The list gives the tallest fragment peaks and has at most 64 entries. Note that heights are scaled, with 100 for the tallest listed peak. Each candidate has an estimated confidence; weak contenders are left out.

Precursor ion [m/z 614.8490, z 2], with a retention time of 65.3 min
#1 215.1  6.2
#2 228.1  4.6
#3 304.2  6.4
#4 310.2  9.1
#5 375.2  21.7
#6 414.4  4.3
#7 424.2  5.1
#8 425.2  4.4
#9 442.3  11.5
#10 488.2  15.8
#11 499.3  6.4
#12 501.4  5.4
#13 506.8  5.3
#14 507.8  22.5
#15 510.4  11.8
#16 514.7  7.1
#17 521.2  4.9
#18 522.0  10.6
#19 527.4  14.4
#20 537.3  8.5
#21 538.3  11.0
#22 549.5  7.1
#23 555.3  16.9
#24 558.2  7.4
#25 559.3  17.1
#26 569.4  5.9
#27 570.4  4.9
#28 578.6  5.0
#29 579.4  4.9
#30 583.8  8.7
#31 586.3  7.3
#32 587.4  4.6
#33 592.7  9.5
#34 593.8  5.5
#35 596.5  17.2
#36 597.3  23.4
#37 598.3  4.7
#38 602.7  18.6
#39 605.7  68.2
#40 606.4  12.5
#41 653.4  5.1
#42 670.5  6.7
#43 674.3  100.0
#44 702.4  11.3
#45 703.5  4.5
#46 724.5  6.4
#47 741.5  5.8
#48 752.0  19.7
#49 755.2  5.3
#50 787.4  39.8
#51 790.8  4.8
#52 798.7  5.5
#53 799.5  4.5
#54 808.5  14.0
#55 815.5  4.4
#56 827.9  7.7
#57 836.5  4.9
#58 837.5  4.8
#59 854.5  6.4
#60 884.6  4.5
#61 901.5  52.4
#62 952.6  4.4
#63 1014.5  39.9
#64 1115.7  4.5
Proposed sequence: LTLNIDALAER
Probability: 99%
Mods: none | Molecular formula: C53H93N15O18 | Monoisotopic mass: 1227.6823 Da | Precursor mass error: +0.9 ppm | Explained intensity: 61% | Bonds covered: 9 of 10 | Residues whose order the peaks leave open: E10-R11
What each peak is: 674.3 is y6; 605.7 is parent-18(2+); 901.5 is y8; 1014.5 is y9; 787.4 is y7; 507.8 is y9(2+); 375.2 is y3; 559.3 is y5; 555.3 is b5; 488.2 is y4; 442.3 is b4; 538.3 is b5-17; 310.2 is b3-18; 537.3 is b5-18; 558.2 is y10(2+); 670.5 is b6; 854.5 is b8; 304.2 is y2; 215.1 is b2; 741.5 is b7; 653.4 is b6-17; 424.2 is b4-18; 836.5 is b8-18; 1115.7 is y10; 414.4 is a4

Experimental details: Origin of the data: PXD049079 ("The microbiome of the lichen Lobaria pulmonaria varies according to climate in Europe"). Cleaned lichen thalli (300 mg) were shock-frozen and proteins extracted. Proteins were separated by SDS-PAGE, and 15 bands were excised and trypsin-digested. Peptides were analysed by LC-MS/MS on an LTQ Orbitrap Elite in technical triplicate. The sample: organism: Lobaria pulmonaria; material: lichen thallus; extract: SDS-PAGE gel band tryptic digest. Enzyme used for proteolysis: trypsin. Tandem mass spectra were obtained on LTQ Orbitrap Elite by means of CID fragmentation. Fragment tolerance: 0.5 m/z.